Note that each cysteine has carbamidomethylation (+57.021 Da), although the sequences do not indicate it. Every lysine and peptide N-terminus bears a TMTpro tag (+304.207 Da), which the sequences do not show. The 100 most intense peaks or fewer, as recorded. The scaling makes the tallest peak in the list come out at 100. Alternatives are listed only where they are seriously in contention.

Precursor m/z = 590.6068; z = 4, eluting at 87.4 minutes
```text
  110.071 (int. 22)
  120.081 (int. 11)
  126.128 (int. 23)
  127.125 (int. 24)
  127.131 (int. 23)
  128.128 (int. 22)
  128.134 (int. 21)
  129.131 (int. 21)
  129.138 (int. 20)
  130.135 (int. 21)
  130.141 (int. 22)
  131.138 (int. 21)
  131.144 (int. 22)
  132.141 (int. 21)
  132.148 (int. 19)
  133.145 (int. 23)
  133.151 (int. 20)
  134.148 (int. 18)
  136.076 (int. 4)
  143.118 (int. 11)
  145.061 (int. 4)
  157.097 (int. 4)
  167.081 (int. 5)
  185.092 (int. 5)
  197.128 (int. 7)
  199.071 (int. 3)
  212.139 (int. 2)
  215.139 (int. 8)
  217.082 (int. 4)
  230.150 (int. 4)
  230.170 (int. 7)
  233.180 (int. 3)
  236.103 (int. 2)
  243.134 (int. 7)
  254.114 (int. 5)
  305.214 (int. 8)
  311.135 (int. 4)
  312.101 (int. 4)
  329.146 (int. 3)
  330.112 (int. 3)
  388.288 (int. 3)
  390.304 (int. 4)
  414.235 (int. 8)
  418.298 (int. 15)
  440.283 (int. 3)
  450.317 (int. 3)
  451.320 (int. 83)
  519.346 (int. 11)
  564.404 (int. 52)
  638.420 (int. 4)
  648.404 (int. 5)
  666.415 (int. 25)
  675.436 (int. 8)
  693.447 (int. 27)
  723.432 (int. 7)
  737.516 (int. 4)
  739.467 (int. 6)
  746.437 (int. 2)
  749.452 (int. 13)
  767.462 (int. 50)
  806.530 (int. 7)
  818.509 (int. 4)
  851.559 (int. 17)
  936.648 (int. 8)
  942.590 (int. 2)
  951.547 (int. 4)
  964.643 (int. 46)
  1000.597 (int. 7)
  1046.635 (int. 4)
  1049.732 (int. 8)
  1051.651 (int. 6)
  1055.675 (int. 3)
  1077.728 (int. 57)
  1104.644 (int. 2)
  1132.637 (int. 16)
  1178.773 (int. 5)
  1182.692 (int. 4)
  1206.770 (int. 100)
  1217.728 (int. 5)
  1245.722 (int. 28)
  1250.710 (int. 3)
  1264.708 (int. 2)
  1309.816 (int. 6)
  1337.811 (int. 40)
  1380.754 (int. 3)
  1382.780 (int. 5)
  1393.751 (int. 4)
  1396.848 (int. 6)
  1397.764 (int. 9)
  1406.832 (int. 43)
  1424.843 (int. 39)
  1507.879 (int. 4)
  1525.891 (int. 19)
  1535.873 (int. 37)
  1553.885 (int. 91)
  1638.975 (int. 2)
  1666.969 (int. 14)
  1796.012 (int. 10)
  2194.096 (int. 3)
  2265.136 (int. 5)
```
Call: KNLIEMSELEIK, probability 99%
Modifications: only the fixed ones
Precursor mass error: -1.4 ppm
Share of listed intensity explained: 74%
Bonds covered: 11 of 11
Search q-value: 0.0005
Precursor neutral mass: 2358.398 Da
Peak labels: y1+ at 451.320 | y2+ at 564.404 | y3+ at 693.447 | y4+ at 806.530 | b1+ at 737.516 | b2+ at 851.559 | b3+ at 964.643 | b4+ at 1077.728 | b5+ at 1206.770 | b6+ at 1337.811 | b7+ at 1424.843 | b8+ at 1553.885 | b9+ at 1666.969 | b10+ at 1796.012 | y3-H2O+ at 675.436 | b7-H2O+ at 1406.832 | b8-H2O+ at 1535.873 | a3+ at 936.648 | a4+ at 1049.732 | a5+ at 1178.773 | a6+ at 1309.816 | a7+ at 1396.848 | a8+ at 1525.891 | a9+ at 1638.975 | int SE-H2O at 199.071 | int IE-CO at 215.139 | int SE at 217.082 | int IE at 243.134 | cleaved tag at 305.214 | reporter ion at 126.128 | reporter ion at 127.125 | reporter ion at 127.131 | reporter ion at 128.128 | reporter ion at 128.134 | reporter ion at 129.131 | reporter ion at 129.138 | reporter ion at 130.135 | reporter ion at 130.141 | reporter ion at 131.138 | reporter ion at 131.144 | reporter ion at 132.141 | reporter ion at 132.148 | reporter ion at 133.145 | reporter ion at 133.151 | reporter ion at 134.148

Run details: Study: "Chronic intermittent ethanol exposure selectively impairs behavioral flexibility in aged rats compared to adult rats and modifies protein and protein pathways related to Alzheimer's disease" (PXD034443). The origin of the sample is Rattus norvegicus. Sample conditions: material: hippocampus; time: young adult (8 weeks old at start); tmt mix: ethanol gavage and water gavage rats; fraction: 9. Proteins were subjected to digestion with trypsin. These spectra were measured on Q Exactive HF.